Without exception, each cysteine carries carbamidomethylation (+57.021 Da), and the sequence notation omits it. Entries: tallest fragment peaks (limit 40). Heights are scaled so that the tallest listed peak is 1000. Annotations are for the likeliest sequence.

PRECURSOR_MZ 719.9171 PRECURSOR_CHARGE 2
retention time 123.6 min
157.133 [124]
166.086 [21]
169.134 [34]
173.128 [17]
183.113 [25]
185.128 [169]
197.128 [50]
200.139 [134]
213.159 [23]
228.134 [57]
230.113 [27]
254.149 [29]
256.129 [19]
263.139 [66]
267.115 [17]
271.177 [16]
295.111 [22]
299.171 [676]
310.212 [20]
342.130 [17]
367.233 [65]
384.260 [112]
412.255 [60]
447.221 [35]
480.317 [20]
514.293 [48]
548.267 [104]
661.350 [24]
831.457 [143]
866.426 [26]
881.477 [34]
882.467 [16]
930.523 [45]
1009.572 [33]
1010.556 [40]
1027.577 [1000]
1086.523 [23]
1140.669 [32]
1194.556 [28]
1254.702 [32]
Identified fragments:
- a2, 157.133
- int PV-CO, 169.134
- b2, 185.128
- int PV, 197.128
- int LN-CO, 200.139
- int VI, 213.159
- int LN, 228.134
- a3, 271.177
- b3, 299.171
- int IPV, 310.212
- int PVIG, 367.233
- a4, 384.260
- b4, 412.255
- y4, 447.221
- int PVIGI, 480.317
- y10²⁺, 514.293
- y5, 548.267
- y6, 661.350
- y8, 831.457
- y9, 930.523
- y10-H2O, 1009.572
- y10-NH3, 1010.556
- y10, 1027.577
- y11, 1140.669
- y12, 1254.702
Plausible peptides:
1. ALNIPVIGITGNEK: 0.99
PTMs: none
Chemical formula: C64H111N17O20
Precursor mass error: +0.4 ppm
Explained intensity: 89%
Protein match: Uncharacterized phosphosugar isomerase aq_1546 (aq_1546, O67500)
Species: Aquifex aeolicus

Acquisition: Sample from Aquifex aeolicus. Experimental condition: strain: VF5; material: cells; medium: SME mineral medium with thiosulfate under H2/CO2; time: late exponential phase; extract: total protein extract (5% SDS), S-Trap digestion. Protein digestion was performed with trypsin. Measured on Q Exactive (HCD).